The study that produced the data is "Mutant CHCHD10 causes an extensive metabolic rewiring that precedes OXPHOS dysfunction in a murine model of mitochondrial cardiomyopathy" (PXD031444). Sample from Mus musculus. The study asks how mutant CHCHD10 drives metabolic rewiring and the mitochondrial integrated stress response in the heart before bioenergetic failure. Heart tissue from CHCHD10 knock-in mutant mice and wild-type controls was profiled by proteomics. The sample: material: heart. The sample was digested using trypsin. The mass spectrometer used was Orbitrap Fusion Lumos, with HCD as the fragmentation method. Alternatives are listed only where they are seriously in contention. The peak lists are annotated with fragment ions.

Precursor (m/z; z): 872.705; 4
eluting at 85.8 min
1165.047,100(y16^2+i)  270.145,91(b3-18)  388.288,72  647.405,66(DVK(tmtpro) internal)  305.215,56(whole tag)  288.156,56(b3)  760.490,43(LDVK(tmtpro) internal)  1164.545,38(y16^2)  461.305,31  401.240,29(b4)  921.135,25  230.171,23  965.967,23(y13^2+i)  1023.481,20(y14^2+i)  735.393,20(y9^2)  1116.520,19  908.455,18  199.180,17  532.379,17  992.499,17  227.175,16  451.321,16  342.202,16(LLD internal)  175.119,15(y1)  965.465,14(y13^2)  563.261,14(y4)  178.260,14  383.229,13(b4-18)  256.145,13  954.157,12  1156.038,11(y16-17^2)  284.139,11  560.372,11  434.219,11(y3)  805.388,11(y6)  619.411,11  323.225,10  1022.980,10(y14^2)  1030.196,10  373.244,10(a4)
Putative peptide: SSILLDVK(tmtpro)PWDDETDMTK(tmtpro)LEEC(cam)VR (probable, 90%)
Modifications: a TMTpro tag on K8, a TMTpro tag on K18 and carbamidomethylation on C22 | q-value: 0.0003 | Residues whose order the peaks leave open: S1-I3, L5-K8, P9-W10, D12-D15, M16-K18, L19-E20, C22-V23